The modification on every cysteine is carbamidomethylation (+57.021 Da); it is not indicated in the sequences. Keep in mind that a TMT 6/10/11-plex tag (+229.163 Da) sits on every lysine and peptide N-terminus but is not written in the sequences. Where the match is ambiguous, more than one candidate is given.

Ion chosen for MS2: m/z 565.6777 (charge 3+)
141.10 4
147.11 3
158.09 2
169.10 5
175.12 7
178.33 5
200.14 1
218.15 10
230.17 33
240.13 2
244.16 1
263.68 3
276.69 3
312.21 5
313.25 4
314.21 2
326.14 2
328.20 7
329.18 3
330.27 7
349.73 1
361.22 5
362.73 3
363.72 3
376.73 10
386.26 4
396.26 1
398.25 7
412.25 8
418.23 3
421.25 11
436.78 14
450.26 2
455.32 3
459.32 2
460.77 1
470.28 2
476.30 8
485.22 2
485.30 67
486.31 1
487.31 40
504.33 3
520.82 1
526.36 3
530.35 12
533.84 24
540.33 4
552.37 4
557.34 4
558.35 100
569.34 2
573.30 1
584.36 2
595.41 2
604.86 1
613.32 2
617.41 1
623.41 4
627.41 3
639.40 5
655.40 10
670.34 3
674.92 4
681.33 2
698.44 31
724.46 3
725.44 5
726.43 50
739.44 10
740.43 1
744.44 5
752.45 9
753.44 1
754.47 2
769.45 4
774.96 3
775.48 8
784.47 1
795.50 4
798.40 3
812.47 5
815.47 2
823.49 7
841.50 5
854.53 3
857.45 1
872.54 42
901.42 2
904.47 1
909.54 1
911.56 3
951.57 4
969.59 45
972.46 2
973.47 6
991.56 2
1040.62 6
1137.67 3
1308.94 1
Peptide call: TGAVPALIRQNGIR
Chance of being right: 45%
Not ruled out: TGVAPALIRQNGIR (35%)
The peaks leave doubt about the order of one residue pair.
Neutral mass: 1694.011 Da
Interpreted peaks, assuming the first: 558.35 b(4); 485.30 y(8)^2; 726.43 b(6); 969.59 y(8); 230.17 whole tag; 698.44 a(6); 530.35 a(4); 655.40 b(5); 752.45 b(13)-17^2; 328.20 y(3)-17; 398.25 internal-IRQ; 175.12 y(1); 1040.62 y(9); 540.33 b(4)-18; 1137.67 y(10); 627.41 a(5); 569.34 y(10)^2; 158.09 y(1)-17; 520.82 y(9)^2
Likely co-fragmented peptide: GYYGQSAR (2+, m/z 565.79): 613.32 b(3); 670.34 b(4); 681.33 y(6); 798.40 b(5)

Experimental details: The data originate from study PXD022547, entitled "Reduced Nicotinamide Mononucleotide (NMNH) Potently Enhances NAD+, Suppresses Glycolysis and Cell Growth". Sample source (organism): Homo sapiens. Sample conditions: material: cultured cells. Enzyme: trypsin. The peptide ions were fragmented by HCD; the mass spectrometer was Orbitrap Fusion Lumos.